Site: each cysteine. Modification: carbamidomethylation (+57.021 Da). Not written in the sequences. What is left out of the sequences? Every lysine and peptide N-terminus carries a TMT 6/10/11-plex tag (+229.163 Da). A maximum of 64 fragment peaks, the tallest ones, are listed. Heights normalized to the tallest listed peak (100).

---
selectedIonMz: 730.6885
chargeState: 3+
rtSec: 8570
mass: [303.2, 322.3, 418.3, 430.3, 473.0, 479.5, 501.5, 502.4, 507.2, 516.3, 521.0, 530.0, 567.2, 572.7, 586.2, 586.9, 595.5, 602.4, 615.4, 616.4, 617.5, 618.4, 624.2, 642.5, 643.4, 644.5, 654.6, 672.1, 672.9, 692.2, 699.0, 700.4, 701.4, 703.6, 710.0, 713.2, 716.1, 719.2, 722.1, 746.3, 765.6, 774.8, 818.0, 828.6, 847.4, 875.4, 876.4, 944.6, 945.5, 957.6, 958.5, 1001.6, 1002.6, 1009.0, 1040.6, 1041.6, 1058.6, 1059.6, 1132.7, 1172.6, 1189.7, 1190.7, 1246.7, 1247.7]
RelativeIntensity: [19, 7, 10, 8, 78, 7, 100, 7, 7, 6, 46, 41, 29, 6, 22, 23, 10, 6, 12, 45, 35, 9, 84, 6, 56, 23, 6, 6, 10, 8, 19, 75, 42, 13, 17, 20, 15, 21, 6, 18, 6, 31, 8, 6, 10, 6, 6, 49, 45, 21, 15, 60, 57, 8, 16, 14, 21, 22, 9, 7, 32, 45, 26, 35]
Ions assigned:
- y2+ +QR, 303.2
- y3+ +D, 418.3
- y5+ +PQ, 643.4
- y5++, 322.3
- y6+ +G, 700.4
- y7+ +F, 847.4
- y8++ +P, 473.0
- y9+ +G, 1001.6
- y9++, 501.5
- y10+ +M, 1132.7
- y10++, 567.2
- b2+ +TV, 430.3
- b3+ +W, 616.4
- b5+ +PD, 828.6
- b6+ +E, 957.6
- b7+ +T, 1058.6
- b7++, 530.0
- b8+ +M, 1189.7
- b8++, 595.5
- b9+ +G, 1246.7
- b9++, 624.2
- b11++ +PF, 746.3
- b12++ +G, 774.8
- b7-H2O+, 1040.6
- b12-H2O++, 765.6
- y8+ or b15++, 944.6
- y5+ M+1, 644.5
- y6+ M+1, 701.4
- b6+ M+1, 958.5
- b7-H2O+ M+1, 1041.6
Best candidate: TVWPDETMGPFGPQDQR (prob. 0.99)
Modified residues: only the fixed ones | Molecular formula: C94[13C]4H145N24[15N]O30S | Precursor error: +1.0 ppm | Share of listed intensity explained: 63% | Protein's organism: Homo sapiens | Residues the ladder does not order: T1-V2, P4-D5, P13-Q14, Q16-R17

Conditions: Sample organism: Homo sapiens. Sample conditions: run type: fraction series; strain: Jurkat; material: cells; health: T-cell acute lymphoblastic leukemia cell line; time: 4 hours; tmt channels: vehicle (DMSO) x3, ALV1 1 µM, ALV2 1 µM; fraction: 16. Enzyme: trypsin. Spectra were recorded on Orbitrap Fusion Lumos using CID fragmentation. Fragment m/z values are accurate only to about 0.5.